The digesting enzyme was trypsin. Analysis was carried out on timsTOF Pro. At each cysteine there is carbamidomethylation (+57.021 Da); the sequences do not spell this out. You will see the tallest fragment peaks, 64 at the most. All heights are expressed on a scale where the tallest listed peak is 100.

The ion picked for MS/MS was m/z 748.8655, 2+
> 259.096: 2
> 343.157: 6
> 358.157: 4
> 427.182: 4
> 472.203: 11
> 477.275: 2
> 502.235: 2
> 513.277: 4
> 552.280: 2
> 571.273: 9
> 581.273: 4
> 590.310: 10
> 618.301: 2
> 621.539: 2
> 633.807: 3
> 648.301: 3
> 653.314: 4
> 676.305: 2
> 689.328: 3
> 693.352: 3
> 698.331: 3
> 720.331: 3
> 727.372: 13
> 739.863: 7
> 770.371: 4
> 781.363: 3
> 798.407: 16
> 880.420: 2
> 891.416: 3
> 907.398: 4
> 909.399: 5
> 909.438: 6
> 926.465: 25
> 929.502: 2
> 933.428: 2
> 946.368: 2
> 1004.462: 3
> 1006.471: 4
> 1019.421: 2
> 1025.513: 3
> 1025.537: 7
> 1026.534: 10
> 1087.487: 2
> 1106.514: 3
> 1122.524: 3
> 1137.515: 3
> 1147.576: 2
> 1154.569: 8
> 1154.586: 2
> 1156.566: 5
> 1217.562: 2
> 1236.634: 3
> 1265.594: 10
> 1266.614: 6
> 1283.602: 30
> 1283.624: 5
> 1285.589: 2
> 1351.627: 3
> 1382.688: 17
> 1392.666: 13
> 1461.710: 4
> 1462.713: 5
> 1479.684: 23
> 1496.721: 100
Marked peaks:
* 590.310 = y(5)
* 727.372 = y(6)
* 798.407 = y(7)
* 926.465 = y(8)
* 1025.537 = y(9)
* 513.277 = y(9)(2+)
* 1154.586 = y(10)
* 1283.624 = y(11)
* 1382.688 = y(12)
* 343.157 = b(3)
* 472.203 = b(4)
* 571.273 = b(5)
* 770.371 = b(7)
* 1122.524 = b(10)
* 618.301 = b(11)(2+)
* 909.438 = y(8)-NH3
* 1265.594 = y(11)-H2O
* 1266.614 = y(11)-NH3
* 633.807 = y(11)-NH3(2+)
* 502.235 = b(9)-H2O(2+)
* 739.863 = parent-H2O(2+)
Possible sequences:
* NVEEVQAHNTIDK (confidence 99%)
Molecular formula: C62H101N19O24
Monoisotopic mass: 1495.7267 Da
Cleavages seen: 10 of 12
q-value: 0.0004
Residues the ladder does not order: N9-T10, D12-K13